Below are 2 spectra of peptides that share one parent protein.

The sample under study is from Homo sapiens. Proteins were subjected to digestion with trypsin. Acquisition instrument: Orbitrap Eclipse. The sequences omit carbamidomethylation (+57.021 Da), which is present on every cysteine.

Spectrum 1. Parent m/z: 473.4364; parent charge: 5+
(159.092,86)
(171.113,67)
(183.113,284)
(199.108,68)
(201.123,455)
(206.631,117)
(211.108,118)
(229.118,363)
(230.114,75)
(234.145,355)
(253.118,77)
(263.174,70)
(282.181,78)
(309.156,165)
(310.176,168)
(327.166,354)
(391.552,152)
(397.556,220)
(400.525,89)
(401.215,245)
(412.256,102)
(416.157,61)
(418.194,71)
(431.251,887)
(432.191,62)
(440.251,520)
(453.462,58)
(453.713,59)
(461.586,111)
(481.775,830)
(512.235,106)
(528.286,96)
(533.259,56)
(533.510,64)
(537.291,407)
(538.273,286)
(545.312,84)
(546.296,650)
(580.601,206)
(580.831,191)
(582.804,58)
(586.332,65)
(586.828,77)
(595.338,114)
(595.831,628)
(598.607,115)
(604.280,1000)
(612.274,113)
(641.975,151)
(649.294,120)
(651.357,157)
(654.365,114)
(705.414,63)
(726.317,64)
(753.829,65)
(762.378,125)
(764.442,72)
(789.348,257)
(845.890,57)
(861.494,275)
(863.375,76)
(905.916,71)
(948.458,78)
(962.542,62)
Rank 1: PTQIIAGDRPDNHWLHYDSK
Reliability: 99%
Fragment annotation:
234.145 → y2
512.235 → y4
649.294 → y5
762.378 → y6
948.458 → y7
400.525 → y9+++
580.601 → y14+++
905.916 → y15++
604.280 → y15+++
641.975 → y16+++
199.108 → b2
327.166 → b3
440.251 → b4
582.804 → b11++
309.156 → b3-H2O
171.113 → a2
412.256 → a4
416.157 → HYD internal
159.092 → Imm-W

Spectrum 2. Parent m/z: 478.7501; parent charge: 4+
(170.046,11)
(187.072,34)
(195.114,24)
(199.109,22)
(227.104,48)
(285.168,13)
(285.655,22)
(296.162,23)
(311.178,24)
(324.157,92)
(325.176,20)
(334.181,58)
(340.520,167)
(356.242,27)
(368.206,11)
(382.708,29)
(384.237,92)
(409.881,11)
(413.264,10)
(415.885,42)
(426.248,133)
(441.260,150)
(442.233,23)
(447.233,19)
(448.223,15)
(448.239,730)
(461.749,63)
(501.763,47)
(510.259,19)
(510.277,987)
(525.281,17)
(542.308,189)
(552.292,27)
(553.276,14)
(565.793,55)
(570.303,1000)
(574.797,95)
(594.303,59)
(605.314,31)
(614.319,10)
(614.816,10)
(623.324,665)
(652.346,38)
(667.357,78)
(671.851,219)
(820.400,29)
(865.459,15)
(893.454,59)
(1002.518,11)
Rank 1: RAGVGEPPEPGGRPEPGPR
Reliability: 99%
Fragment annotation:
426.248 → y4
652.346 → y6
461.749 → y9++
510.277 → y10++
340.520 → y10+++
574.797 → y11++
623.324 → y12++
415.885 → y12+++
671.851 → y13++
448.239 → y13+++
510.259 → y15+++
285.168 → b3
384.237 → b4
441.260 → b5
570.303 → b6
285.655 → b6++
667.357 → b7
334.181 → b7++
382.708 → b8++
893.454 → b9
447.233 → b9++
1002.518 → y10-NH3
501.763 → y10-NH3++
565.793 → y11-H2O++
614.319 → y12-H2O++
614.816 → y12-NH3++
552.292 → b6-H2O
553.276 → b6-NH3
325.176 → b7-H2O++
356.242 → a4
413.264 → a5
542.308 → a6
865.459 → a9
187.072 → GE internal
195.114 → PP internal
199.109 → EP-CO internal
227.104 → EP internal
324.157 → EPP internal
368.206 → PGGR internal
594.303 → PEPGGR internal

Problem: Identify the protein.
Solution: Proteasome activator complex subunit 4 (PSME4, Q14997).